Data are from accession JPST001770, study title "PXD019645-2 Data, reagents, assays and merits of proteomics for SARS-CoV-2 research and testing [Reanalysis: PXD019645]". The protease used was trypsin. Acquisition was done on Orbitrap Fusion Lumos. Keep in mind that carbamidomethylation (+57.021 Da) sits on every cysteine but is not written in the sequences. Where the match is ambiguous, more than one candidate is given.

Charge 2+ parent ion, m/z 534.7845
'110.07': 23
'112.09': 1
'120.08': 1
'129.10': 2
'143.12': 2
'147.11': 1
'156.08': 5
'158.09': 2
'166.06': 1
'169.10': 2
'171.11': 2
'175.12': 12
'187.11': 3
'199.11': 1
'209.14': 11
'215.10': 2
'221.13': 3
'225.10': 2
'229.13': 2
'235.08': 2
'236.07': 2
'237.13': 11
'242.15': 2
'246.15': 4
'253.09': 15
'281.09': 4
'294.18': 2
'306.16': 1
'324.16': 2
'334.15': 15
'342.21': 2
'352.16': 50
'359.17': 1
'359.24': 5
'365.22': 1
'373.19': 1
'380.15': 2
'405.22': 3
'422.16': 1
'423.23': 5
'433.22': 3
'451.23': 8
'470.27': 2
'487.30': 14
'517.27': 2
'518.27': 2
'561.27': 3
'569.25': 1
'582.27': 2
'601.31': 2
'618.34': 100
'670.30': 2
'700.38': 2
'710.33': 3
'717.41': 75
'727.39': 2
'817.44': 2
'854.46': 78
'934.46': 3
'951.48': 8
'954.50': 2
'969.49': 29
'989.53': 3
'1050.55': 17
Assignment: VDHVMQLAR
Confidence: confident
Modifications: none; Formula: C45H77N15O13S; Calculated mass: 1067.5546 Da; Intensity explained: 87%; Bond coverage: 8 of 8; Order not shown by the fragments: none
Peak annotations: 175.12 is y1 | 246.15 is y2 | 359.24 is y3 | 487.30 is y4 | 618.34 is y5 | 717.41 is y6 | 854.46 is y7 | 969.49 is y8 | 215.10 is b2 | 352.16 is b3 | 451.23 is b4 | 582.27 is b5 | 710.33 is b6 | 158.09 is y1-NH3 | 229.13 is y2-NH3 | 342.21 is y3-NH3 | 470.27 is y4-NH3 | 601.31 is y5-NH3 | 700.38 is y6-NH3 | 951.48 is y8-H2O | 334.15 is b3-H2O | 433.22 is b4-H2O | 187.11 is a2 | 324.16 is a3 | 423.23 is a4 | 209.14 is int. HV-CO | 225.10 is int. DH-CO | 237.13 is int. HV | 242.15 is int. QL | 253.09 is int. DH | 359.17 is int. VMQ | 373.19 is int. MQL | 110.07 is imm. H | 112.09 is imm. R-NH3